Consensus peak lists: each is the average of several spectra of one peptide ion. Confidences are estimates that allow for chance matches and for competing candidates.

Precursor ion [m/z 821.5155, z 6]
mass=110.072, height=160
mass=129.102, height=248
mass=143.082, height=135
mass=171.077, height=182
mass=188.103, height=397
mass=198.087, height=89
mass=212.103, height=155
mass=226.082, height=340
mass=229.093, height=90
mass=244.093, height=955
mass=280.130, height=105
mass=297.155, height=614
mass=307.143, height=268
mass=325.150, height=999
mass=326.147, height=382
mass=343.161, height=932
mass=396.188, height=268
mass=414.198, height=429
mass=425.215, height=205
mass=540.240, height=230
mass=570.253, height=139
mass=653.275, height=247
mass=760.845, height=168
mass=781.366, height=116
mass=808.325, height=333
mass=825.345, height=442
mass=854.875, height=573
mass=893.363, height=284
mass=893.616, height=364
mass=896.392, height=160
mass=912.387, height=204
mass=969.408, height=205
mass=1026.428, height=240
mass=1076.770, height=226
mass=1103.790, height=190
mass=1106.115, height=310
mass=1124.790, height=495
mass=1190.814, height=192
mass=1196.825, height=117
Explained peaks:
y2 +C[Carbamidomethyl]K 307.143
y5 +NTM 653.275
y6 +K 781.366
y12++ 760.845
y14++ +GM 854.875
y14+++ 570.253
y15++ +D 912.387
y16++ +N 969.408
y17++ +N 1026.428
y29+++ 1076.770
y31+++ +GS 1124.790
b2 +EN 244.093
b3 +V 343.161
b4 +A 414.198
y1-H2O 129.102
b2-H2O 226.082
b3-H2O 325.150
b4-H2O 396.188
int(PN) 212.103
int(NN) 229.093
int(PNN) 326.147
int(PNNV) 425.215
int(PNNVD) 540.240
imm H 110.072
Peptide candidates:
#1 ENVAPNNVDNNGVNTGSGGTM[Oxidation]LHSDGSSMNNDGMTKDEEHKNTMC[Carbamidomethyl]K, weak
#2 ENVAPNNVDNNGVNTGSGGTMLHSDGSSM[Oxidation]NNDGMTKDEEHKNTMC[Carbamidomethyl]K, very weak
Same sequence; the site is what is uncertain.

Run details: Origin (species): Escherichia coli. Fragmentation method: HCD.